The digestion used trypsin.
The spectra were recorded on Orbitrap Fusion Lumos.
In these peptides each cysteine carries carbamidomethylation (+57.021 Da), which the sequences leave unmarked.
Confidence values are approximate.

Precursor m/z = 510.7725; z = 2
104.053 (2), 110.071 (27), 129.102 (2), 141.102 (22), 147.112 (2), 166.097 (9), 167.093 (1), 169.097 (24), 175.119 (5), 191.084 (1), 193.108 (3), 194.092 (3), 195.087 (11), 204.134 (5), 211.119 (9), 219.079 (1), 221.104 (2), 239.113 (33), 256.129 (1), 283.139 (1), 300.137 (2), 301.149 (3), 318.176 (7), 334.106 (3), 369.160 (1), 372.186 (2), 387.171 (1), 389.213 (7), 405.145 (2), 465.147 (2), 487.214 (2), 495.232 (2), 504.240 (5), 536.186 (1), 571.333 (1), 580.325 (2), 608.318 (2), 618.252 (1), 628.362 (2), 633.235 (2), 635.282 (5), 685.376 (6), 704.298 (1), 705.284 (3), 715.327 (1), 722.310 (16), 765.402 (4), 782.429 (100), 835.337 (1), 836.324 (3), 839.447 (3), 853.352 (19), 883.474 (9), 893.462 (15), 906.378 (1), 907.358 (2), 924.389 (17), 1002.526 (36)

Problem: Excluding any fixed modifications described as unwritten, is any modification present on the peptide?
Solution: None to report.

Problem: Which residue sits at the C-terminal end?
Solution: R (arginine).

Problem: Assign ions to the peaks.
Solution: {"175.119": "y1", "571.333": "y4", "685.376": "y6", "782.429": "y7", "883.474": "y8", "239.113": "b2", "765.402": "y7-NH3", "221.104": "b2-H2O", "715.327": "b7-H2O", "211.119": "a2", "256.129": "int. TPG", "495.232": "int. PGGPW", "608.318": "int. PGGPWI", "110.071": "immonium H"}

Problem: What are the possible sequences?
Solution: HTPGGPWIR, firm, 99%